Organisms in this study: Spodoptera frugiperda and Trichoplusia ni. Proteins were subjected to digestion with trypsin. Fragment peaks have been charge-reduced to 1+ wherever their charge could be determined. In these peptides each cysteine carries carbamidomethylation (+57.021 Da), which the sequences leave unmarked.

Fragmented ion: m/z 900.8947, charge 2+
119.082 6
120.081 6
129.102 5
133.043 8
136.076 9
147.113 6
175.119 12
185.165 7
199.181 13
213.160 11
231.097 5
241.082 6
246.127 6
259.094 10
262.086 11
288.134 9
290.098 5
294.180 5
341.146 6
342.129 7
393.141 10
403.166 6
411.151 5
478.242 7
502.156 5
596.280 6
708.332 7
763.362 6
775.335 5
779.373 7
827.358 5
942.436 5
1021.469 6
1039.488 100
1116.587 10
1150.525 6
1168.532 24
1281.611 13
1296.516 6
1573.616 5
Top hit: EETCLEPYATETAMR (confidence 99%)
Mods: only the fixed ones; Elemental formula: C74H117N19O29S2; Calculated mass: 1799.7706 Da; Mass error: +2.4 ppm; Matched intensity: 64%; Bond coverage: 9 of 14; Residues whose order the peaks leave open: T3-C4, T10-E11, T12-M14
Peak identities: 133.043 imm. C(cam), 136.076 imm. Y, 175.119 y1, 231.097 a2, 241.082 b2-H2O, 259.094 b2, 262.086 internal TC, 342.129 b3-H2O, 403.166 internal CLE, 478.242 y4, 502.156 b4-H2O, 708.332 y6, 779.373 y7, 942.436 y8, 1021.469 y9-H2O, 1039.488 y9, 1150.525 y10-H2O, 1168.532 y10, 1281.611 y11